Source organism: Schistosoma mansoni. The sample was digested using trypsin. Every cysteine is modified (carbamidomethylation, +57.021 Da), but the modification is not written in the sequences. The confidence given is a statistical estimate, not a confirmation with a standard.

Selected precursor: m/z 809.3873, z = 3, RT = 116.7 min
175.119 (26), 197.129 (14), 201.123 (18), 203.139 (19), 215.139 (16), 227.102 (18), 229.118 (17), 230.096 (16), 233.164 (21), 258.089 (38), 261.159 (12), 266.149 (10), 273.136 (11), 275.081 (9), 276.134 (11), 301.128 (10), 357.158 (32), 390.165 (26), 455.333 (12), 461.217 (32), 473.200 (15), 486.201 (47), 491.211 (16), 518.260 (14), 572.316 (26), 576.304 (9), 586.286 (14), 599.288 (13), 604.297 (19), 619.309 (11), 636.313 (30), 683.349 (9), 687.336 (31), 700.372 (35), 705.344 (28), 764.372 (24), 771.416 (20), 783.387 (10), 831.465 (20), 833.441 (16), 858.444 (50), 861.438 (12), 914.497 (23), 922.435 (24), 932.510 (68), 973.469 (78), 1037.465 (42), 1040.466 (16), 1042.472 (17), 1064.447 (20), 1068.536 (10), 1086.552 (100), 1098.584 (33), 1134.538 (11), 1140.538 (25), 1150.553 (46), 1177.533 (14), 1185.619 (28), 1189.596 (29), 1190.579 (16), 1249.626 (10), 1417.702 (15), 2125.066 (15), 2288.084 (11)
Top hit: LFQETGNCNLVIDSAQSM[Oxidation]NIR [99%]
Modified residues: oxidation on M18
Chemical formula: C100H164N30O36S2
Mass error: +1.4 ppm
Explained intensity: 41%
Bonds covered: 11 of 20
Interpreted peaks:
175.119	y1
233.164	a2
261.159	b2
518.260	b4
572.316	y5-64
619.309	b5
636.313	y5
700.372	y6-64
764.372	y6
858.444	y8-64
922.435	y8
973.469	y9-64
1037.465	y9
1064.447	b9
1086.552	y10-64
1150.553	y10
1177.533	b10
1185.619	y11-64
1249.626	y11